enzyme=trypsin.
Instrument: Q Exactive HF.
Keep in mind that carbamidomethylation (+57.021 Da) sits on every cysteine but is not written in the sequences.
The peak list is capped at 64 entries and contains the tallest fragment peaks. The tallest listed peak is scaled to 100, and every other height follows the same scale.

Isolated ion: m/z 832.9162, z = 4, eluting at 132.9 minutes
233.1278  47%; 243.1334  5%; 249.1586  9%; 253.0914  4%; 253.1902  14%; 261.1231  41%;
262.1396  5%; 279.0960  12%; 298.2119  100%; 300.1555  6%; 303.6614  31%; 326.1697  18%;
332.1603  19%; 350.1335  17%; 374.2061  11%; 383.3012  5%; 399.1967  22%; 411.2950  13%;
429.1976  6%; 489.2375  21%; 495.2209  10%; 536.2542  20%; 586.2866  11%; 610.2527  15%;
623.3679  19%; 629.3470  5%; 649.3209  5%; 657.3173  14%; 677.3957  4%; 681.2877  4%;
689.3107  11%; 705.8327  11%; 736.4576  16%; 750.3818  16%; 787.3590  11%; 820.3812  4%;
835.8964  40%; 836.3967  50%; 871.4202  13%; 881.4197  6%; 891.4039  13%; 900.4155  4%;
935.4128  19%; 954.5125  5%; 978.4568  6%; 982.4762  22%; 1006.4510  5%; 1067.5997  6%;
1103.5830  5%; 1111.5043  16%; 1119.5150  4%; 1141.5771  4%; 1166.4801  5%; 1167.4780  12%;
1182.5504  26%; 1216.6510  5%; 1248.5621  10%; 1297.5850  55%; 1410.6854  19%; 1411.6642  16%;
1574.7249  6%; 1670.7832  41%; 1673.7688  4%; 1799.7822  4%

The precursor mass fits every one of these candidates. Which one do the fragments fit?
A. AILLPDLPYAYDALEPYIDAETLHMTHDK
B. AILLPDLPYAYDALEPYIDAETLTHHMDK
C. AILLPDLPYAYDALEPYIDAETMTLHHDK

Choose C, AILLPDLPYAYDALEPYIDAETMTLHHDK.

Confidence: 0.99
Fragment assignments:
m/z 262.1396: y2
m/z 399.1967: y3
m/z 536.2542: y4
m/z 750.3818: y6
m/z 881.4197: y7
m/z 982.4762: y8
m/z 1111.5043: y9
m/z 1182.5504: y10
m/z 1297.5850: y11
m/z 1410.6854: y12
m/z 705.8327: y12 2+
m/z 787.3590: y13 2+
m/z 1670.7832: y14
m/z 835.8964: y14 2+
m/z 900.4155: y15 2+
m/z 1248.5621: y21 2+
m/z 298.2119: b3
m/z 411.2950: b4
m/z 623.3679: b6
m/z 736.4576: b7
m/z 1067.5997: b10
m/z 891.4039: y15-H2O 2+
m/z 383.3012: a4
m/z 233.1278: int. PY-CO
m/z 243.1334: int. LE
m/z 253.0914: int. HD
m/z 261.1231: int. PY
m/z 279.0960: int. YD
m/z 300.1555: int. DAL
m/z 326.1697: int. LPD
m/z 332.1603: int. PYA
m/z 350.1335: int. AYD
m/z 374.2061: int. LPY
m/z 429.1976: int. DALE
m/z 495.2209: int. PYAY
m/z 586.2866: int. PDLPY
m/z 657.3173: int. PDLPYA
m/z 681.2877: int. PYAYDA
m/z 689.3107: int. PYIDAE
m/z 836.3967: y14 2+ isotope